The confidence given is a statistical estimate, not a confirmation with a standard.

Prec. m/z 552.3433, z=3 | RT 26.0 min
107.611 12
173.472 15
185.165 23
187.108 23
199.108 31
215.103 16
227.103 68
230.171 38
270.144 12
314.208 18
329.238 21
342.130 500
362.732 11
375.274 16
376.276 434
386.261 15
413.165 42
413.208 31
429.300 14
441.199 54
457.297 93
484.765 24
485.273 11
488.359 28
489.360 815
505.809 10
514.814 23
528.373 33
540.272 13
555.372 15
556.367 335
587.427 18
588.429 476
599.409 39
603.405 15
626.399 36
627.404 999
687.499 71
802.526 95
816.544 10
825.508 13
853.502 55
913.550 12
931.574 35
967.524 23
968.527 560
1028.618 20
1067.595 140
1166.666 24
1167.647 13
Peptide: [+229.1629]-VGAVAPEDVVIK[+229.1629]
Probability correct: 0.99
PTMs: a TMT 6/10/11-plex tag on the N-terminus and a TMT 6/10/11-plex tag on K12
Calculated mass: 1654.0071 Da
Precursor error: +0.6 ppm
Taxon: Chlamydomonas reinhardtii
Observed mass: 1654.008 Da
Order taken from the database: none
Fragment matches: 187.108 (int DV-CO), 199.108 (int PE-CO), 215.103 (int DV), 227.103 (int PE), 230.171 (whole tag), 329.238 (b1+), 342.130 (int PED), 376.276 (y1+), 386.261 (b2+), 413.165 (int APED), 429.300 (a3+), 441.199 (int PEDV), 457.297 (b3+), 489.360 (y2+), 505.809 (y7-H2O++), 514.814 (y7++), 528.373 (a4+), 556.367 (b4+), 588.429 (y3+), 599.409 (a5+), 627.404 (b5+), 687.499 (y4+), 802.526 (y5+), 825.508 (a7+), 853.502 (b7+), 913.550 (y6-H2O+), 931.574 (y6+), 968.527 (b8+), 1028.618 (y7+), 1067.595 (b9+), 1166.666 (b10+)

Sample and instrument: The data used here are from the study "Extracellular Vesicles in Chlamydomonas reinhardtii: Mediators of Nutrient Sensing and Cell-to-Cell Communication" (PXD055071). The sample was taken from Chlamydomonas reinhardtii. The study examines extracellular vesicles released by the green microalga Chlamydomonas reinhardtii at different growth stages and under nitrogen depletion. EV proteomes were compared across logarithmic growth, nitrogen depletion and plateau (stationary) stage cultures, each in triplicate. Cells grown in TAP or nitrogen-free TAP under continuous light at 25 °C; extracellular vesicles isolated from culture medium and proteins analysed by LC-MS/MS on an Orbitrap Fusion. The sample: material: extracellular vesicles from culture medium. Digestion was done with trypsin. Fragmentation was carried out by HCD, with Orbitrap Fusion as the instrument.